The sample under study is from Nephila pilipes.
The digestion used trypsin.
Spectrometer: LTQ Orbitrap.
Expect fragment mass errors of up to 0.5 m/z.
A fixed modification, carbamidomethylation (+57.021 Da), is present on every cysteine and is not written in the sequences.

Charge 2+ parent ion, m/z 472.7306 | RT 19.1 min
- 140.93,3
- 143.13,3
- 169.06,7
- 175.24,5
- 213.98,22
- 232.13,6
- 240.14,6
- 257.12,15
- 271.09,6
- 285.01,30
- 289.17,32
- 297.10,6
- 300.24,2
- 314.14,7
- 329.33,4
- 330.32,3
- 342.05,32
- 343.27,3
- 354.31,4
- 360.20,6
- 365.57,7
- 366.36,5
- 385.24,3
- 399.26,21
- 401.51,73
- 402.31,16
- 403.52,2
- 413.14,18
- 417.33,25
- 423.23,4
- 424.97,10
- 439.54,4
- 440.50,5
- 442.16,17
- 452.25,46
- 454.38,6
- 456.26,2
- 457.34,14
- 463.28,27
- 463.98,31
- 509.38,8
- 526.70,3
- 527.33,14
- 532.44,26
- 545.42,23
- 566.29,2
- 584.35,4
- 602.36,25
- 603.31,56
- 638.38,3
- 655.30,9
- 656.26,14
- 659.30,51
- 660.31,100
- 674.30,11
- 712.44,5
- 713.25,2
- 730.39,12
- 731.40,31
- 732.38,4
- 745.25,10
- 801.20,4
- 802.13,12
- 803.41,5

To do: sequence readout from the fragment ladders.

Converting the precursor at m/z 472.7306 (2+) to neutral mass gives 943.447 Da.

y ions read from the C-terminal end; the starting point is water plus a proton (19.018):
y1 175.24: +156.22 = R
y2 232.13: +56.89 = G
y3 289.17: +57.04 = G
y ion 532.44: +243.27 = perhaps D + K/Q, or E + N, or G + W, or R + S (order unknown)
y ion 603.31: +70.87 = A
y ion 674.30: +70.99 = A
y ion 731.40: +57.10 = G
y ion 802.13: +70.73 = A
Remainder from the last y ion to MH+: 142.32 = maybe A + A

b series | from N-terminus | start H+ (1.007):
b2 143.13: +142.12 = maybe A + A
b3 213.98: +70.85 = A
b ion 342.05: +128.07 = perhaps K/Q, or A + G (order unknown)
b ion 413.14: +71.09 = A
b ion 527.33: +114.19 = maybe N, or G + G
b ion 656.26: +128.93 = E
Step from the final b ion to the whole peptide (MH+ - H2O): 270.18 = perhaps N + R (order unknown)

Together the steps give [142.12]AGAA[114.19]EGGR, with each open stretch written as its mass.

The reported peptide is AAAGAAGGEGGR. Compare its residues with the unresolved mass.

- AA: calculated 142.074, observed 142.12
- GG: calculated 114.043, observed 114.19
Total: 943.447 Da calculated, 943.447 Da from the precursor.

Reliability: 99%
Peak labels: y1 at 175.24, y2 at 232.13, y3 at 289.17, y6 at 532.44, y7 at 603.31, y8 at 674.30, y9 at 731.40, y10 at 802.13, y10^2 at 401.51, b2 at 143.13, b3 at 213.98, b5 at 342.05, b6 at 413.14, b8 at 527.33, b9 at 656.26, b7-H2O at 452.25, b9-H2O at 638.38, a5 at 314.14, a6 at 385.24, precursor-H2O^2 at 463.98, y9 M+1 at 732.38